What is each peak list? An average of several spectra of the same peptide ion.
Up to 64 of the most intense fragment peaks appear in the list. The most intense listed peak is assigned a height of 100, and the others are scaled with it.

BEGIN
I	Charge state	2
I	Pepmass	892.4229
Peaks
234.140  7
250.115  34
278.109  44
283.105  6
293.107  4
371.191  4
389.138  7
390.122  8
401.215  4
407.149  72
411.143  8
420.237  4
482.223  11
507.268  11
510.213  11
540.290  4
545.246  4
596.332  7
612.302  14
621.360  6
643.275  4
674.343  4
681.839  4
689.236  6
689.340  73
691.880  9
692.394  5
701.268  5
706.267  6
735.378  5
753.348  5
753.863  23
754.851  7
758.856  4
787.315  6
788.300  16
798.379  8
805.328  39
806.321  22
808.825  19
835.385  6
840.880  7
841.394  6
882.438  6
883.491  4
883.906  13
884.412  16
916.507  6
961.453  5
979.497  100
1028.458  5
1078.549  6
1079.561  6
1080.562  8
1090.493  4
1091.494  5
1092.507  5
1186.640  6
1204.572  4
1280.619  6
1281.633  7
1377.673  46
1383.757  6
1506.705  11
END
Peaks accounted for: 234.140: y2+ +SK, 420.237: y4+ +SV, 507.268: y5+ +S, 735.378: y7+ +DI, 882.438: y8+ +F, 979.497: y9+ +P, 1078.549: y10+ +V, 1280.619: y12+ +SD, 1377.673: y13+ +P, 689.340: y13++, 1506.705: y14+ +E, 753.863: y14++, 835.385: y15++ +Y, 278.109: b2+ +NY, 407.149: b3+ +E, 706.267: b6+ +PSD, 805.328: b7+ +V, 389.138: b3-H2O+, 390.122: b3-NH3+, 689.236: b6-NH3+, 787.315: b7-H2O+, 788.300: b7-NH3+, 250.115: a2+, 883.906: parent-NH3++, 293.107: int(YE), 806.321: b7+ M+1, 884.412: parent-NH3++ M+1, 1079.561: y10+ M+1, 1080.562: y10+ M+2, 1281.633: y12+ M+1
Candidates, best first: {"NYEPSDVPFDISSVSK": "99%"}
Mods: none; Intensity explained: 74%; Order not fixed by the main ion series: S5-D6, D10-I11, S13-V14, S15-K16

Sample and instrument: The sample was prepared from Zea mays. Dissociation method: CID.